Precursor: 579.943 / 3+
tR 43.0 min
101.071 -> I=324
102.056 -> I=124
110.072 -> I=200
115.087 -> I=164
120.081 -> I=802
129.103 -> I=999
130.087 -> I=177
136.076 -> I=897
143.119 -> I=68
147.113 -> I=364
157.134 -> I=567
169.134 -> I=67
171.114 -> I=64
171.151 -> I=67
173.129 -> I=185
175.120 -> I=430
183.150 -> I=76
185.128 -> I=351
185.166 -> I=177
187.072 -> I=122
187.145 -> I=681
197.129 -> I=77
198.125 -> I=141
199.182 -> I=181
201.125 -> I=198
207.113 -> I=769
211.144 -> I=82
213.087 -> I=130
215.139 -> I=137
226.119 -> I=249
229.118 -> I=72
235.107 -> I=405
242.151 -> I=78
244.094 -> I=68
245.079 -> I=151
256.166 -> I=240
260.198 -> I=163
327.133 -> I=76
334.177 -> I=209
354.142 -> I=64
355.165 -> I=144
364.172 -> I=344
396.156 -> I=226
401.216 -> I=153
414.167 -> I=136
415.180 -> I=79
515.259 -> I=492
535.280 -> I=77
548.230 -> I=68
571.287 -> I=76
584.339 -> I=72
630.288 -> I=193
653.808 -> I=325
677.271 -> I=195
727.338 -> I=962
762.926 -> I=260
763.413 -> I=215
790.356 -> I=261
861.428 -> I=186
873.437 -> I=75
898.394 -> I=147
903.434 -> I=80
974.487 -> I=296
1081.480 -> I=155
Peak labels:
| m/z | ion |
|---|---|
| 101.07 | Q immonium |
| 102.06 | E immonium |
| 136.08 | Y immonium |
| 175.12 | y1+ |
| 327.13 | internal PDN |
| 355.17 | y6-H2O++ |
| 364.17 | y6++ |
| 396.16 | b3-H2O+ |
| 401.22 | y3+ |
| 414.17 | b3+ |
| 515.26 | y4+ |
| 630.29 | y5+ |
| 727.34 | y6+ |
| 898.39 | b7+ |
Call: YSYLQQDLPDNPER
Confidence: confident, 99%
Mods: none
Molecular formula: C76H112N20O27
Monoisotopic mass: 1736.8006 Da

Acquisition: The biological material was derived from Homo sapiens. The proteins had been digested by trypsin. How were the spectra acquired? On Q Exactive, using HCD.